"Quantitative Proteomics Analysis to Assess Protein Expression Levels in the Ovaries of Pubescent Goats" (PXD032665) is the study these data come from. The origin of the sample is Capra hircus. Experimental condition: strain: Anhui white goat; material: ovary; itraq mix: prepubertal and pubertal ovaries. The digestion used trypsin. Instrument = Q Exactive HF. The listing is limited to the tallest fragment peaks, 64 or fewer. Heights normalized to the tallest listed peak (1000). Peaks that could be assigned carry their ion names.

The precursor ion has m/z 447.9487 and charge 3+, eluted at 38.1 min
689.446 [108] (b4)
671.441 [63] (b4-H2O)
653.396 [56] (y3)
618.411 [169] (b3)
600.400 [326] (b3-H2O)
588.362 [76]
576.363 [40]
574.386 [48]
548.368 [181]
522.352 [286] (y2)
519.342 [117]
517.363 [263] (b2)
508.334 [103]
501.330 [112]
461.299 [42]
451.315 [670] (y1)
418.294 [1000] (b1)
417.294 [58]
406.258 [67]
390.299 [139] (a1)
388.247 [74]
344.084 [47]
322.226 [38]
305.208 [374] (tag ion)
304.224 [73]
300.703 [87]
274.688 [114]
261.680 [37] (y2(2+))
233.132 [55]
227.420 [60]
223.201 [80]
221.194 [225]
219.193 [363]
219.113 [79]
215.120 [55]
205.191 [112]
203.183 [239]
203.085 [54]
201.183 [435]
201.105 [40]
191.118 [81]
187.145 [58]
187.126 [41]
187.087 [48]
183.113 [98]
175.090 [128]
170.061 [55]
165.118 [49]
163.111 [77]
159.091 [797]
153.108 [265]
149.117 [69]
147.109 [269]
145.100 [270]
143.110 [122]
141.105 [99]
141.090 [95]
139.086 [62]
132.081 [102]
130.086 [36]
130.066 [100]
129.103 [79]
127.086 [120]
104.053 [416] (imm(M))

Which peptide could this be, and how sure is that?
(itraq8)-IVTAMAK(itraq8) [probable]

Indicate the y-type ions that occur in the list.
y1, y2 and y3.

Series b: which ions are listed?
b1, b2, b3 and b4.

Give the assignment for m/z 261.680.
That's y2(2+) at m/z 261.680, in other words the last 2 residues (AK), charge 2+.

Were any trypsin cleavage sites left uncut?
No.